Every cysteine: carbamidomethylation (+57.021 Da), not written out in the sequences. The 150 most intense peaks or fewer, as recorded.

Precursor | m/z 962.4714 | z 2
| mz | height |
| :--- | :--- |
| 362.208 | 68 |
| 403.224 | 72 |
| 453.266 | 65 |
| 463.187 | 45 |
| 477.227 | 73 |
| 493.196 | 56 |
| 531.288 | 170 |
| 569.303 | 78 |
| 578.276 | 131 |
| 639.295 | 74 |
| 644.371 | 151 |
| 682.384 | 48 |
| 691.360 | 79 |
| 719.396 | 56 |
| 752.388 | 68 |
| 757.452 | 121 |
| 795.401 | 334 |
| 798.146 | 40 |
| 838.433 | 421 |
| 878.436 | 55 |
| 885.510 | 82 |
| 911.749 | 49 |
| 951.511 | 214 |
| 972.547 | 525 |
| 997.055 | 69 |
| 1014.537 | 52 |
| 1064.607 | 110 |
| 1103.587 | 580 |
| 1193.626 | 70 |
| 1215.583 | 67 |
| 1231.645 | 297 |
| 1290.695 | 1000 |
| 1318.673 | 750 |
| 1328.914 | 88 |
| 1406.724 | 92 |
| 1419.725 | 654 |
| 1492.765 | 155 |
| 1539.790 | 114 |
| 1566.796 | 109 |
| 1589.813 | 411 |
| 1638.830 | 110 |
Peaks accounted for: 493.196: internal DEFT | 531.288: y4 | 644.371: y5 | 757.452: y6 | 885.510: y7 | 972.547: y8 | 1103.587: y9 | 1231.645: y10 | 1318.673: y11 | 1419.725: y12 | 1566.796: y13
Candidate: IDEFTSQMSQLLQVER (0.90)
Chemical formula: C82H134N22O29S
Calculated monoisotopic mass: 1922.9408 Da
Precursor mass error: -6.5 ppm
Neutral mass: 1922.928 Da
Order not fixed by the main ion series: I1-E3, Q13-R16

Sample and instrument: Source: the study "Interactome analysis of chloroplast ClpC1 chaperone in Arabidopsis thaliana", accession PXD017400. The biological material was derived from Arabidopsis thaliana. Conditions of this sample: material: rosette leaf, StrepTactin affinity eluate. The protease here was trypsin. Which instrument? Q Exactive.